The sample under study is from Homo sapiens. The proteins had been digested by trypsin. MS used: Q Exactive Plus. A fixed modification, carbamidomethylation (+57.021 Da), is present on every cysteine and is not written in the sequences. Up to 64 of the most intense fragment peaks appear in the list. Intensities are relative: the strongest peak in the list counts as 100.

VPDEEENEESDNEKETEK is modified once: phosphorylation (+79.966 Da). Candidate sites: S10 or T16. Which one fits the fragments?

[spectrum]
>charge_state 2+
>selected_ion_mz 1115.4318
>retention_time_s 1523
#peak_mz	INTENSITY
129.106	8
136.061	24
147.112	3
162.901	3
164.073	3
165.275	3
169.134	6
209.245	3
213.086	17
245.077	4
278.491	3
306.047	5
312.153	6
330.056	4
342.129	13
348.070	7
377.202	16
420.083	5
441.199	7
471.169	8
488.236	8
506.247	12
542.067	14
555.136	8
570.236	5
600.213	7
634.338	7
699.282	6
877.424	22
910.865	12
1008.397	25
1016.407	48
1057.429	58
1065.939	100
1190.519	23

The modification is located at S10, i.e. VPDEEENEES[Phospho]DNEKETEK. Checked against y3 at 377.202, y4 at 506.247 and y7 at 877.424: S10 fits, no fit for T16.

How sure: confident
Labelled peaks:
* 147.112 = y1
* 169.134 = a2
* 312.153 = b3
* 342.129 = internal PDE
* 377.202 = y3
* 441.199 = b4
* 471.169 = internal PDEE
* 488.236 = y4-H2O
* 506.247 = y4
* 570.236 = b5
* 600.213 = internal PDEEE
* 634.338 = y5
* 699.282 = b6
* 877.424 = y7
* 910.865 = y15-H3PO4²⁺
* 1190.519 = y10-H3PO4